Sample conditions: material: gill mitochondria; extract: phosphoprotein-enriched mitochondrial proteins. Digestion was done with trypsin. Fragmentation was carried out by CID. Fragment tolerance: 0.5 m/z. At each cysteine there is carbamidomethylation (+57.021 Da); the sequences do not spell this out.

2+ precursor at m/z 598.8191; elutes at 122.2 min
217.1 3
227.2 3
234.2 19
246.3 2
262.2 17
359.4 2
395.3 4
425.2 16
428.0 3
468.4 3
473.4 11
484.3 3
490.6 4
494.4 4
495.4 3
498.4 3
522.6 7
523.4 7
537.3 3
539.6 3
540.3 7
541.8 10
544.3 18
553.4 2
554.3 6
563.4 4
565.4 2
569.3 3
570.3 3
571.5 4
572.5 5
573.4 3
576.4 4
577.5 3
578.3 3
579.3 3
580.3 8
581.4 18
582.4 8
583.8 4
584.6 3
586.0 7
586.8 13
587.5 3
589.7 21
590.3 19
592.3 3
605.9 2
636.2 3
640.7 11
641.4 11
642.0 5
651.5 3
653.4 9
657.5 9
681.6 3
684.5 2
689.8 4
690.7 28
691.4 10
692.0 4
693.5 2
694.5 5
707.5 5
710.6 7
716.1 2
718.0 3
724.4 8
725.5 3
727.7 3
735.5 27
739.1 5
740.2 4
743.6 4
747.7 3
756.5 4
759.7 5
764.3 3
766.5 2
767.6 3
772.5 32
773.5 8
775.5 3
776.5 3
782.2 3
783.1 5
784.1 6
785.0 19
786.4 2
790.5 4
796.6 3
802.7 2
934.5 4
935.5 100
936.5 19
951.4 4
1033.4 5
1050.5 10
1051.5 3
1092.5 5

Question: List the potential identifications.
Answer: NFYDIANLVK
Confidence in the match: almost certain, 99%
Alternative assignments: none in contention

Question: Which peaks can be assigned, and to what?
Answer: 246.3: y2, 359.4: y3, 473.4: y4, 544.3: y5, 657.5: y6, 772.5: y7, 935.5: y8, 541.8: y9(2+), 262.2: b2, 425.2: b3, 540.3: b4, 653.4: b5, 724.4: b6, 1050.5: b9, 934.5: b8-NH3, 234.2: a2, 589.7: p-H2O(2+), 725.5: b6 isotope, 773.5: y7 isotope, 936.5: y8 isotope, 1051.5: b9 isotope